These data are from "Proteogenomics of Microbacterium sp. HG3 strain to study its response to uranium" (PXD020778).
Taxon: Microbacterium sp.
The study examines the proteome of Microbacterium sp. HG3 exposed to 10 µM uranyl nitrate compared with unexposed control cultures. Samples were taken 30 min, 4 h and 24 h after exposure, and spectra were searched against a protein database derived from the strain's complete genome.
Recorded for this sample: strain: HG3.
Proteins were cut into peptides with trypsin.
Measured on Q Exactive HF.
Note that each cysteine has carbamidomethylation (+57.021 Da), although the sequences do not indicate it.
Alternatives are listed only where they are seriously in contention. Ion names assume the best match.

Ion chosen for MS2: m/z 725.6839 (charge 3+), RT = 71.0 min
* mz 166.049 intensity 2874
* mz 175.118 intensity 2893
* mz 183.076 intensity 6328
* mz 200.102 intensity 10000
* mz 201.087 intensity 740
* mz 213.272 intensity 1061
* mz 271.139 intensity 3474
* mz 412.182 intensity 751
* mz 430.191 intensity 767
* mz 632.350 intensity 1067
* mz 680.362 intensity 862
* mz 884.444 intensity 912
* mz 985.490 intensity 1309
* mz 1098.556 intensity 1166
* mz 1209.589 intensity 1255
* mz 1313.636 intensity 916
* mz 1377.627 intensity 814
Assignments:
m/z 175.118: y1 +R
m/z 632.350: y6
m/z 884.444: y8 +HD
m/z 985.490: y9 +T
m/z 1098.556: y10 +I
m/z 200.102: b2 +AQ
m/z 271.139: b3 +A
m/z 183.076: b2-NH3
m/z 201.087: int AE
m/z 430.191: int QAET
Peptide candidates:
  AQAETGAAVM(ox)MITHDMGVVAR	low
  AQAETGAAVMM(ox)ITHDMGVVAR	very low
The fragments leave the site open.